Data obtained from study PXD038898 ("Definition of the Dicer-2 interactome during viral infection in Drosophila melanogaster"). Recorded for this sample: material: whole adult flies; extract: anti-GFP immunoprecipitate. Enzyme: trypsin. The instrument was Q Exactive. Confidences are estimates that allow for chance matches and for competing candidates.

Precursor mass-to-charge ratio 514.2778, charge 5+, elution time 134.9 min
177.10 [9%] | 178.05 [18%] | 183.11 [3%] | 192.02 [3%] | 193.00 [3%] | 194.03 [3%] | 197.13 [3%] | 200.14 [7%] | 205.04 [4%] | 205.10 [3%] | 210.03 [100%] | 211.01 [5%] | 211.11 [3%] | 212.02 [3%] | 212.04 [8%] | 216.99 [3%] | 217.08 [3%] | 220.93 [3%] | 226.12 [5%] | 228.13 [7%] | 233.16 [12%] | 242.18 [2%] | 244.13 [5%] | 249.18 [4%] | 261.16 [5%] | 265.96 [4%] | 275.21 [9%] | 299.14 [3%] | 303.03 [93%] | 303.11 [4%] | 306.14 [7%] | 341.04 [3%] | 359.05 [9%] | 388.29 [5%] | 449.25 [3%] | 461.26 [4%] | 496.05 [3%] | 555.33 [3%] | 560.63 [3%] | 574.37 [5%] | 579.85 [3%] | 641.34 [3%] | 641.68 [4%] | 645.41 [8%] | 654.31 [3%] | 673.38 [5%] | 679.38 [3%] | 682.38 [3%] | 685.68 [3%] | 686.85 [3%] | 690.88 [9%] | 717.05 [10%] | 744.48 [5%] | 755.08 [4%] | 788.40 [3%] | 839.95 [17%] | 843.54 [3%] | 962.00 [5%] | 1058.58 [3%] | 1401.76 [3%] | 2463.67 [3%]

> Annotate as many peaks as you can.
{"839.95": "y15(2+)", "717.05": "y19(3+)", "690.88": "y12(2+)", "275.21": "y2", "645.41": "y5", "306.14": "b3", "962.00": "b18(2+)", "388.29": "y3", "744.48": "y6", "574.37": "y4", "843.54": "y7", "682.38": "y12-NH3(2+)", "641.34": "y17(3+)", "555.33": "y9(2+)"}

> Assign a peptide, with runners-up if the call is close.
1. TGFINLDKPSNPSSHEVVAWIKK [very high]